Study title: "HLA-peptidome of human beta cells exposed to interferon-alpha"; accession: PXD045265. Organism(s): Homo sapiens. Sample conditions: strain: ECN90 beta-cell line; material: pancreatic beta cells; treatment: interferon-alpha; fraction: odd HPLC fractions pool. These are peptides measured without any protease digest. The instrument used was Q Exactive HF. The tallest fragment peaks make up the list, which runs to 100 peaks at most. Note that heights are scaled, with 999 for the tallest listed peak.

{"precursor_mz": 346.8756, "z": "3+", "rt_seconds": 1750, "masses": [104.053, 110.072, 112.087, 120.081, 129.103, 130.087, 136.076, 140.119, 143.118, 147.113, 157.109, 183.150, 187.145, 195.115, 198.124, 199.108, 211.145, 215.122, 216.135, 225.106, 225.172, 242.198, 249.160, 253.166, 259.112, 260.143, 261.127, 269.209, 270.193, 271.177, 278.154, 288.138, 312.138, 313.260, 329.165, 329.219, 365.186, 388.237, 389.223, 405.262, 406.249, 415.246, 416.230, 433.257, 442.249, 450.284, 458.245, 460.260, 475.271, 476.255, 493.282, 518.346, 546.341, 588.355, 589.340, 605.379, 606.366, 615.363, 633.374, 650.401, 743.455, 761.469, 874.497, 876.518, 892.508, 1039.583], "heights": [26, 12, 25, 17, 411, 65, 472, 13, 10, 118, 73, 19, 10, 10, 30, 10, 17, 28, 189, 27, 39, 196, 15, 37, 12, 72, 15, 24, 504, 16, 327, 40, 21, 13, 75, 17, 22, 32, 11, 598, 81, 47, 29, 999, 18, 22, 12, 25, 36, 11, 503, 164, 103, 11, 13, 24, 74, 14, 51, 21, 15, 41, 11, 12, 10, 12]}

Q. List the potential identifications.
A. RLYISKMK (confidence 0.99)

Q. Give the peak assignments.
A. {"433.257": "b3", "405.262": "a3", "270.193": "b2", "493.282": "y4", "136.076": "imm Y", "129.103": "y1-H2O", "278.154": "y2", "242.198": "a2", "216.135": "internal-SK", "518.346": "a4", "147.113": "y1", "546.341": "b4", "406.249": "y3", "606.366": "y5", "260.143": "y2-H2O", "130.087": "y1-NH3", "633.374": "b5", "415.246": "b3-H2O", "761.469": "b6", "253.166": "b2-NH3", "475.271": "y4-H2O", "388.237": "y3-H2O", "198.124": "internal-SK-H2O", "416.230": "b3-NH3", "104.053": "imm M", "460.260": "internal-ISKM", "112.087": "imm R-NH3", "605.379": "a5", "329.219": "internal-ISK", "743.455": "b6-H2O", "261.127": "y2-NH3", "615.363": "b5-H2O", "589.340": "y5-NH3", "476.255": "y4-NH3", "588.355": "y5-H2O", "874.497": "b7-H2O", "389.223": "y3-NH3", "892.508": "b7", "195.115": "y3-NH3++"}